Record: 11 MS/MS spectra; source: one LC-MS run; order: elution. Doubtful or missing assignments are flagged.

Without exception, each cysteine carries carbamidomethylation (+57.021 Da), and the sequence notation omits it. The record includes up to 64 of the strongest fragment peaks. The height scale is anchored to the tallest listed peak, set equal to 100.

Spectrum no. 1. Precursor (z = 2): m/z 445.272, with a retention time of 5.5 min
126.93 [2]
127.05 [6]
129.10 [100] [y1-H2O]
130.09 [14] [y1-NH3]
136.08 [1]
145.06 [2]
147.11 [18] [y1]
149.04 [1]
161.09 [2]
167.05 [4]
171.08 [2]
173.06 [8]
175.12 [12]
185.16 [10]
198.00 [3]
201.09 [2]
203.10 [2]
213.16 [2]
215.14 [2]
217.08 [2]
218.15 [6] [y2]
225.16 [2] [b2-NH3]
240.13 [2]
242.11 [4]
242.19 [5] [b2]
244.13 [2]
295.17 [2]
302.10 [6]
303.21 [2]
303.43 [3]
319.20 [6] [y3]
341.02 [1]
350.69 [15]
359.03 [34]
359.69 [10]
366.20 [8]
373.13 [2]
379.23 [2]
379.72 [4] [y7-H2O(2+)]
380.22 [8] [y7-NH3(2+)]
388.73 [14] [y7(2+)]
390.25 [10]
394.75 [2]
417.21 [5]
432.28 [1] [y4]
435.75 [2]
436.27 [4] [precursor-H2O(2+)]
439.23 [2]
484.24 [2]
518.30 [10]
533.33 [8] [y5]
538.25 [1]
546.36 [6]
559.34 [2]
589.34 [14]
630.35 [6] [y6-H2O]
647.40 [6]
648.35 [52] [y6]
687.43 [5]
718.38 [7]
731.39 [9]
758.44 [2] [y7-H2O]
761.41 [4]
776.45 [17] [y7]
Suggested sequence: LKDTLTAK, secure
Formula: C39H72N10O13

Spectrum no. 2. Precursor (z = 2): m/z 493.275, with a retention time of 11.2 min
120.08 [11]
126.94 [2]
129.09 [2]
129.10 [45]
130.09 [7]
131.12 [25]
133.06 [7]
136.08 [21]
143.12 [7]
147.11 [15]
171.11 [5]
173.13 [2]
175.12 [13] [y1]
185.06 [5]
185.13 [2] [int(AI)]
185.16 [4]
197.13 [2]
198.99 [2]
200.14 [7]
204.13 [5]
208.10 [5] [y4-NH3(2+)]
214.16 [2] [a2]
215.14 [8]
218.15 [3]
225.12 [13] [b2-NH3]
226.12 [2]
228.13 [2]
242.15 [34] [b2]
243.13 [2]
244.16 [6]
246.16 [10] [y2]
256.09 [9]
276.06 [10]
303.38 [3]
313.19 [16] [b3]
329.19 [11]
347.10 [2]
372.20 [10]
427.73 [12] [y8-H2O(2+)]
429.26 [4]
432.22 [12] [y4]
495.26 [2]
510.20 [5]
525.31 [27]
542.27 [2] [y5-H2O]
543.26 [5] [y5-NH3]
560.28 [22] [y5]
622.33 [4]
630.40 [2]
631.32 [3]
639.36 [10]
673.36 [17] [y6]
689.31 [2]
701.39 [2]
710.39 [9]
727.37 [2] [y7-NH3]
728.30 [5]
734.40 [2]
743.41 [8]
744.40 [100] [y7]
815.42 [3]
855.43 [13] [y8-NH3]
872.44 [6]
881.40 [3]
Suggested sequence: LQAIQGEAR, secure
Formula: C41H72N14O14

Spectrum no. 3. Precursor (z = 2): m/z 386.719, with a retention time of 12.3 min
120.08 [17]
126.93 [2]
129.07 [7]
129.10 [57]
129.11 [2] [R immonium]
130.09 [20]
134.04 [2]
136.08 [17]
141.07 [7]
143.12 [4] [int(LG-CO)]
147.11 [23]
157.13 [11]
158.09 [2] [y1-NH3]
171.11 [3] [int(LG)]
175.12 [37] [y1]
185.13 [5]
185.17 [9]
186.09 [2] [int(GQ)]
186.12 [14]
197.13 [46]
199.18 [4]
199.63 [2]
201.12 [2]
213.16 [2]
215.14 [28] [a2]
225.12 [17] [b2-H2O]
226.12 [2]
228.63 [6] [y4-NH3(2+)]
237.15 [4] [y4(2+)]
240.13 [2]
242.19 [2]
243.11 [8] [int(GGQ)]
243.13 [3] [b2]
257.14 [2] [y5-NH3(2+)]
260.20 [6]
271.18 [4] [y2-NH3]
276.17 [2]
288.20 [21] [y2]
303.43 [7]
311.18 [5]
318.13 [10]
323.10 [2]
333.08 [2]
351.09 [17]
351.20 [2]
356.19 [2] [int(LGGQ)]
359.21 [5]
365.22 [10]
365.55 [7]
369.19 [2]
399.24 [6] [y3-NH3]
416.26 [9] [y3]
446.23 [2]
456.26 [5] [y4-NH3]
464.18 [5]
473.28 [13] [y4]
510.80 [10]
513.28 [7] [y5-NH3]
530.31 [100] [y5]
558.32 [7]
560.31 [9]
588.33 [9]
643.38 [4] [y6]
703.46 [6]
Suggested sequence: ELGGQLR, uncertain / EIGGQLR, uncertain

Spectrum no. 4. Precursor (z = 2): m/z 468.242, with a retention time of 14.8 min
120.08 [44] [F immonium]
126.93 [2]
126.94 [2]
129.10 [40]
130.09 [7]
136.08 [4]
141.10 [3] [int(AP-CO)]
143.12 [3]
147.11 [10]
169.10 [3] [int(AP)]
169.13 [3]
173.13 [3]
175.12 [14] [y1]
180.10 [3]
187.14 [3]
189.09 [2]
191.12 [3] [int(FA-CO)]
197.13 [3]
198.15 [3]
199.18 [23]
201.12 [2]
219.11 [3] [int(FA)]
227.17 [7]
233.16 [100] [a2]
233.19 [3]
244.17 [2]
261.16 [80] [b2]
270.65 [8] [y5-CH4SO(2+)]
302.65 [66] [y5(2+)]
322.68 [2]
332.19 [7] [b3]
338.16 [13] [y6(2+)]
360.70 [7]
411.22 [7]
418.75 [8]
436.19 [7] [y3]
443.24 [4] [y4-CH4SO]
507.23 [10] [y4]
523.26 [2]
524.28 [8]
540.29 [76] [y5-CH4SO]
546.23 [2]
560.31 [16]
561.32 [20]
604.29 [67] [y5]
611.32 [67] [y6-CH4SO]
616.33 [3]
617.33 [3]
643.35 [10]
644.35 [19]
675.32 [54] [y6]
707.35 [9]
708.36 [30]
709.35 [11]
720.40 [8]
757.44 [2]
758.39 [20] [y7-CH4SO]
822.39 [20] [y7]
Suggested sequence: IFAPANM[Oxidation]R, probable
Formula: C41H66N12O11S

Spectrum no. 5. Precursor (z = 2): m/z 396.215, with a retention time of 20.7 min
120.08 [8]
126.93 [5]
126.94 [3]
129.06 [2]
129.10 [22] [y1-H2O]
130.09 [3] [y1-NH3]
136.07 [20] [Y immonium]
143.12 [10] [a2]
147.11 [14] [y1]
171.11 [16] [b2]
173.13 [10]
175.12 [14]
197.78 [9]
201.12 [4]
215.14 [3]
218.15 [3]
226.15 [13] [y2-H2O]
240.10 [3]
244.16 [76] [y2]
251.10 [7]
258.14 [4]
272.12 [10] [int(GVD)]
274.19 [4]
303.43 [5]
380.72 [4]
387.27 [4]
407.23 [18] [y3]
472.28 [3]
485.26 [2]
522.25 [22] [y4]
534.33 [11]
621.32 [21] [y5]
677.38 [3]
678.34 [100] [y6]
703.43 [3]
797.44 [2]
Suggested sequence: LGVDYPK, probable
Formula: C37H58N8O11

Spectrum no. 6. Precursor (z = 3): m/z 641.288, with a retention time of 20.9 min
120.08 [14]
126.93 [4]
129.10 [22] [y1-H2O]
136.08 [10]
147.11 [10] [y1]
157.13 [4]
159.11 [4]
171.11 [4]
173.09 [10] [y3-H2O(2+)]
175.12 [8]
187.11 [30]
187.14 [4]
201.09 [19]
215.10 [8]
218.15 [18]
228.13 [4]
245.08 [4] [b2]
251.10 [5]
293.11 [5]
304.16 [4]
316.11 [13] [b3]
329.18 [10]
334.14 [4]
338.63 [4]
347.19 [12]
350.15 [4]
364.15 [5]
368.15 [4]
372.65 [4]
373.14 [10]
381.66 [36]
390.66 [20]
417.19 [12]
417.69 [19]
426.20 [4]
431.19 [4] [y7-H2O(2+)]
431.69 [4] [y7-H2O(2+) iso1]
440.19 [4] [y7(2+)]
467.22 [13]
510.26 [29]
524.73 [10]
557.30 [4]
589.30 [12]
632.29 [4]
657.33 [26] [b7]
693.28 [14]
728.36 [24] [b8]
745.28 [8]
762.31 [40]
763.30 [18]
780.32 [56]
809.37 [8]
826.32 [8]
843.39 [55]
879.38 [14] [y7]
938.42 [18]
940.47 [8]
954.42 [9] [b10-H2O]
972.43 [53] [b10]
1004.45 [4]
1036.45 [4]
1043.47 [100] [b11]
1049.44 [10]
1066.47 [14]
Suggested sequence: DEAAKAAAEDASWQDTDK, uncertain

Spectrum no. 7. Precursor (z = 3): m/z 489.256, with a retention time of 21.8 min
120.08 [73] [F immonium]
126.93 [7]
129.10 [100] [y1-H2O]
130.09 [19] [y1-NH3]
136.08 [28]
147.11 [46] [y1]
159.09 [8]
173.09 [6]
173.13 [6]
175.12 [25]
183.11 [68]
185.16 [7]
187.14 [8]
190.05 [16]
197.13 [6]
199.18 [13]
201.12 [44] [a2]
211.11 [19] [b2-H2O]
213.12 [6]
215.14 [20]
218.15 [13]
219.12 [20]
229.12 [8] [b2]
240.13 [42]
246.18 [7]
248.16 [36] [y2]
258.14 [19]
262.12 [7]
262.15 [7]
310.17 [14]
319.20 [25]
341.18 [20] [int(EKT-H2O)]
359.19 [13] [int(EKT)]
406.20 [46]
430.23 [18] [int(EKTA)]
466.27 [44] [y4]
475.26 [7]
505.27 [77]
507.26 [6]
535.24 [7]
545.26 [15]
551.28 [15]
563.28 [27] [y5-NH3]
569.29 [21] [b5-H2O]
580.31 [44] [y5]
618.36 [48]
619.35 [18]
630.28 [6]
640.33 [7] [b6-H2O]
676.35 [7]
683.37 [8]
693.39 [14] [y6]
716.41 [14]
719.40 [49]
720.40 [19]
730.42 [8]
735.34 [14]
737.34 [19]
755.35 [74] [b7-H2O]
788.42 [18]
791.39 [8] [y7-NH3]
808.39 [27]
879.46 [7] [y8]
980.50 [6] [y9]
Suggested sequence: EVEKTADLNFATK, secure
Formula: C64H104N16O23

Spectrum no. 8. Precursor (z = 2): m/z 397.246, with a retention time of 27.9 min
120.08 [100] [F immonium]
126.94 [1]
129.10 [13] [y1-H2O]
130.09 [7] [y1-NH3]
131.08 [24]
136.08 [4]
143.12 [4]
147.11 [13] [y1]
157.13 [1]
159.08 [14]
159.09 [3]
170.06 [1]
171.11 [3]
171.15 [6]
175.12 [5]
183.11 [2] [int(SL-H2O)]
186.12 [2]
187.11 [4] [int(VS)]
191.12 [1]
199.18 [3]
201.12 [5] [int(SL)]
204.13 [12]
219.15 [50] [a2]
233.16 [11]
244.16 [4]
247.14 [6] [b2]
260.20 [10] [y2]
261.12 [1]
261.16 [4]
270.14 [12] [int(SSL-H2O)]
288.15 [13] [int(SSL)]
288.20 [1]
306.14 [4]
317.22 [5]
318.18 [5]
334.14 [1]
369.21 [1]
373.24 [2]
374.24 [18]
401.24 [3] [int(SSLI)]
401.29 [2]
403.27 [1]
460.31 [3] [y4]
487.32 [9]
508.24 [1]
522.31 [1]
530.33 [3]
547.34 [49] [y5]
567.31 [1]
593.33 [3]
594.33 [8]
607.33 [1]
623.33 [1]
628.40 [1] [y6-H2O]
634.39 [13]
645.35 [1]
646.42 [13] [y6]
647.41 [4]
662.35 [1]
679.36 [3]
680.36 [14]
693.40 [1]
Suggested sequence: FVSSLIK, uncertain / FVSSILK, uncertain

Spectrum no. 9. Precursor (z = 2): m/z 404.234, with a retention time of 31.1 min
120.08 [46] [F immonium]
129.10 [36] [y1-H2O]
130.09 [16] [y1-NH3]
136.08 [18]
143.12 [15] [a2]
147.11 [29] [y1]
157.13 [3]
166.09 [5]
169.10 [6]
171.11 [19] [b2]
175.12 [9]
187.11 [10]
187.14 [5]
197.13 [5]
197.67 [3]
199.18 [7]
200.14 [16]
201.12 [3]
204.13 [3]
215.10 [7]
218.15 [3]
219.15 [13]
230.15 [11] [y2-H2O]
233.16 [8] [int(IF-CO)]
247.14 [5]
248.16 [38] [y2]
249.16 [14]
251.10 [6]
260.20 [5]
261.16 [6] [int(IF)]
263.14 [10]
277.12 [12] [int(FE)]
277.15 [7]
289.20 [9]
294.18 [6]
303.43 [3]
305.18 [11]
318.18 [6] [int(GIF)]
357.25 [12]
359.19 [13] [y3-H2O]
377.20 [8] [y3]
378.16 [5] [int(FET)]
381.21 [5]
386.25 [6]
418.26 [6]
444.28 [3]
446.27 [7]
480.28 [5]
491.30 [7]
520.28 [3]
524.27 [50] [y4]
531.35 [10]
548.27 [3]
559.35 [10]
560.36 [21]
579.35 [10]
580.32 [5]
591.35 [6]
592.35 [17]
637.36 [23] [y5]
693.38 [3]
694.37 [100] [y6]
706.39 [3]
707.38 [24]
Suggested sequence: LGIFETK, secure
Formula: C38H62N8O11

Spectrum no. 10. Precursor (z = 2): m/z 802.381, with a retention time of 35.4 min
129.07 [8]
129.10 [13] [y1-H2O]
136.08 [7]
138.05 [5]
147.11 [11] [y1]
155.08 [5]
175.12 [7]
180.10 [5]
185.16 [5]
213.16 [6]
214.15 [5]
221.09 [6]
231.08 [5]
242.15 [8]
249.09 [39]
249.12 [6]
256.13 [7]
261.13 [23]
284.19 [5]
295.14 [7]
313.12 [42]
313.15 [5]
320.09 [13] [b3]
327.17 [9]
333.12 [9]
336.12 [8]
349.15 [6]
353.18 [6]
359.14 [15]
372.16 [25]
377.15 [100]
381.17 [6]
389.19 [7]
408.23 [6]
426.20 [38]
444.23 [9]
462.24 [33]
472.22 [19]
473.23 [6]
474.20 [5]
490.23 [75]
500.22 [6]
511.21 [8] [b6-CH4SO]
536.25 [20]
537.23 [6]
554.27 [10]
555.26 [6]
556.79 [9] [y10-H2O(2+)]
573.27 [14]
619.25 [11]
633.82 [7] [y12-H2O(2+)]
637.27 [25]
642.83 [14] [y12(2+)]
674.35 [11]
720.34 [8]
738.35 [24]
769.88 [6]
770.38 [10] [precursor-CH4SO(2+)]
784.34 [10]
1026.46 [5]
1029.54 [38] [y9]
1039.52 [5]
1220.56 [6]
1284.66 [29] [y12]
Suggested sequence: DGM[Oxidation]PGTPSQAEWLAK, outside chance

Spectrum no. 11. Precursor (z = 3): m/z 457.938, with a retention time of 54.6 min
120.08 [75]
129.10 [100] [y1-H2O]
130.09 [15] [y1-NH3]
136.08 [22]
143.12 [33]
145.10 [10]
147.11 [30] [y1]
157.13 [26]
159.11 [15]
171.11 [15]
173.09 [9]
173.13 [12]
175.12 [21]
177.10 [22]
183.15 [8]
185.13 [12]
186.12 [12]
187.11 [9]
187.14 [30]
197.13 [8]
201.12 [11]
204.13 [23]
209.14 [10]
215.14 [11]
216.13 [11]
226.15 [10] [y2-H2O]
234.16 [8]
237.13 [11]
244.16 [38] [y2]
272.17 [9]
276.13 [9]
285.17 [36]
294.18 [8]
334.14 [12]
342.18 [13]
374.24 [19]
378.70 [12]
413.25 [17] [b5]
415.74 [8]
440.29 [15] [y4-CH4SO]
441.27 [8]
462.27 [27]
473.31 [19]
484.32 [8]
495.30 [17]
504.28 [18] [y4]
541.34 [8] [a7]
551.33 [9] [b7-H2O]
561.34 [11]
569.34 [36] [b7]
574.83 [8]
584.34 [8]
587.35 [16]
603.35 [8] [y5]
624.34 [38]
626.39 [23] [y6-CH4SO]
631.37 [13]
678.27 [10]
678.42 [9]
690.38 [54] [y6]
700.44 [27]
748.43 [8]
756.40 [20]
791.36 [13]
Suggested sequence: KVAGGVGISVM[Oxidation]LPK, probable
Formula: C61H110N16O17S

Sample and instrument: Digestion protease: trypsin. Fragmentation was done with HCD.